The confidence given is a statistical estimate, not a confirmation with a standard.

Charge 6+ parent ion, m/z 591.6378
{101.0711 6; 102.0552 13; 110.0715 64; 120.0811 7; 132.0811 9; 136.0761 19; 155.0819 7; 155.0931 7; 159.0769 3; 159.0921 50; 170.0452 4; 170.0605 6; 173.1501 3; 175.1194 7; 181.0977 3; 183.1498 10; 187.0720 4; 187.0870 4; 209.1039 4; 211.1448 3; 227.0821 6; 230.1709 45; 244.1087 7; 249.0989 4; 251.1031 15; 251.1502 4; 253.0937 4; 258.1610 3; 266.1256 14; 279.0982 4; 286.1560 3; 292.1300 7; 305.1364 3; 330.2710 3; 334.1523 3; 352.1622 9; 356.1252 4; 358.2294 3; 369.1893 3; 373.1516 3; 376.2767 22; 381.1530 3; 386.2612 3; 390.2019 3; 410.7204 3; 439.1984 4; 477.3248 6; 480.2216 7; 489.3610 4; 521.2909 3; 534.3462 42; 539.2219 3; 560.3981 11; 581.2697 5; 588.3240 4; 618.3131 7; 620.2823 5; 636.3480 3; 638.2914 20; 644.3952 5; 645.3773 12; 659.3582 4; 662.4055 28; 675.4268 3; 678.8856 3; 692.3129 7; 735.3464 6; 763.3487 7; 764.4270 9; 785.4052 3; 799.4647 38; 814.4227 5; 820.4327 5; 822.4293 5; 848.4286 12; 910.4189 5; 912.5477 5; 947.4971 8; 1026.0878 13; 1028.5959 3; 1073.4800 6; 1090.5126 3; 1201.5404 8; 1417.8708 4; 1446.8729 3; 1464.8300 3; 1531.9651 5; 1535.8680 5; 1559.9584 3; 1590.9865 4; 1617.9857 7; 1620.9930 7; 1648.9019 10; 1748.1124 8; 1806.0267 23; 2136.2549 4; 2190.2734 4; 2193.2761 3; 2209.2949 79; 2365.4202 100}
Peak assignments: 376.2767 (y1 +K(tmt)), 477.3248 (y2 +T), 534.3462 (y3 +G), 662.4055 (y4 +Q), 799.4647 (y5 +H), 912.5477 (y6 +I), 352.1622 (b3 +VDH), 480.2216 (b4 +Q), 581.2697 (b5 +T), 638.2914 (b6 +G), 735.3464 (b7 +P), 848.4286 (b8 +I), 947.4971 (b9 +V), 644.3952 (y4-H2O), 645.3773 (y4-NH3), 334.1523 (b3-H2O), 620.2823 (b6-H2O), 820.4327 (a8), 373.1516 (internal-WGE), 381.1530 (internal-DHQ), 439.1984 (internal-FYQ), 101.0711 (imm Q), 102.0552 (imm E), 110.0715 (imm H), 120.0811 (imm F), 136.0761 (imm Y), 159.0921 (imm W), 230.1709 (intact tag)
Peptide candidates:
1) VDHQTGPIVWGEPGTNGQHAFYQLIHQGTK(tmt), probability 90%
Mods: a TMT 6/10/11-plex tag on K30 | Calculated monoisotopic mass: 3543.7850 Da | Precursor error: -0.5 ppm | Intensity explained: 45% | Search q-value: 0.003

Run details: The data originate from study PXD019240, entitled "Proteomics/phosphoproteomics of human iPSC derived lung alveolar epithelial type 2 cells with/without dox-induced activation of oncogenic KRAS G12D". The sample is from Homo sapiens. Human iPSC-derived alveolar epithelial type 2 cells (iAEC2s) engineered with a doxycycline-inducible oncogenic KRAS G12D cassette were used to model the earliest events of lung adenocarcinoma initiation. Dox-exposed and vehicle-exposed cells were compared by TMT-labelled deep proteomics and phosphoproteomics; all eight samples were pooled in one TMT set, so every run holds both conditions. Sample details: strain: iPSC line with NKX2-1 GFP and SFTPC tdTomato reporters; material: iPSC-derived alveolar epithelial type 2 cells; genotype: doxycycline-inducible KRAS G12D in AAVS1; extract: whole proteome; tmt mix: doxycycline vs vehicle. Proteins were proteolysed with trypsin. Source instrument: Q Exactive HF-X. Peaks come from MaxQuant's processed lists, in which most multiply charged fragments are given as 1+.